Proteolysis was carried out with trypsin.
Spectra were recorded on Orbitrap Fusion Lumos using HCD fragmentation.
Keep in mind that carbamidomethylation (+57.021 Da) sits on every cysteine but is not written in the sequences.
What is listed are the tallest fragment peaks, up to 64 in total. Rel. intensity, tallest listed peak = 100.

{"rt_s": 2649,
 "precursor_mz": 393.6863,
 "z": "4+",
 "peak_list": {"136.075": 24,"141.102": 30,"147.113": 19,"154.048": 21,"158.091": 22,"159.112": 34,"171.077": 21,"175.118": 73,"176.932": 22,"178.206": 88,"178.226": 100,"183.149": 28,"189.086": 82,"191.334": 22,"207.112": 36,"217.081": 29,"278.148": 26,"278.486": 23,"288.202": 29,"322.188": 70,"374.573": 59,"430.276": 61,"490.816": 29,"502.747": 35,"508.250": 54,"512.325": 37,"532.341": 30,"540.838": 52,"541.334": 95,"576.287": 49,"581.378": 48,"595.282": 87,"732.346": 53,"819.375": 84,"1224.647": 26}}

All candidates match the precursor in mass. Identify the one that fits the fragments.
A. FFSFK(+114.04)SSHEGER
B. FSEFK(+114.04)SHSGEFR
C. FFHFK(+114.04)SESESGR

Final answer: B, FSEFK(+114.04)SHSGEFR. Counting the matched b and y ions gives 1 for A, 6 for B and 1 for C.

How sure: 99%
Peak labels:
595.28 → y5
819.38 → y7
175.12 → y1
322.19 → y2
508.25 → y4
732.35 → y6
207.11 → a2
158.09 → y1-NH3